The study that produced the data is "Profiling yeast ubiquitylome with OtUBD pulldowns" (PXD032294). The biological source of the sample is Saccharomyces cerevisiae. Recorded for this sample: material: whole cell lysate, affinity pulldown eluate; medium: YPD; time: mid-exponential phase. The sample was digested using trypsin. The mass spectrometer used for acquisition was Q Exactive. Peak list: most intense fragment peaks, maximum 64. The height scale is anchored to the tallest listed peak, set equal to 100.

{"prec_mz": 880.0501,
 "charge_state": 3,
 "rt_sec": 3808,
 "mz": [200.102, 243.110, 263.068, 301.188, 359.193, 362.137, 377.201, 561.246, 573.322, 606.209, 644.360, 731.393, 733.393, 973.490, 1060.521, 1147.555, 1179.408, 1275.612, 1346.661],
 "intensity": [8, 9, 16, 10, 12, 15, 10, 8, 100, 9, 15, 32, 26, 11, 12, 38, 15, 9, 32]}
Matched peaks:
y_5: 573.322
y_11: 1147.555
y_7: 731.393
y_13: 1346.661
b_2: 263.068
y_6: 644.360
b_10: 1179.408
b_3: 362.137
y_10: 1060.521
y_3-18: 359.193
y_9: 973.490
y_3: 377.201
QN internal: 243.110
b_5: 606.209
y_12: 1275.612
AQ internal: 200.102
Leading candidate: M[Oxidation]DVDEDESQNIAQSSNQSAPVETK
ID confidence: firm, 99%
Modifications: oxidation on M1; Calculated mass: 2637.1348 Da; Share of listed intensity explained: 88%; Bonds covered: 13 of 23; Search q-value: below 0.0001; From protein: RING-box protein HRT1 (HRT1, Q08273); Protein positions: 8-31; Organism: Saccharomyces cerevisiae; Precursor neutral mass: 2637.128 Da; Stretches of unproven order: M1-D2, D4-E5, D6-N10, N16-Q17, P20-V21, E22-K24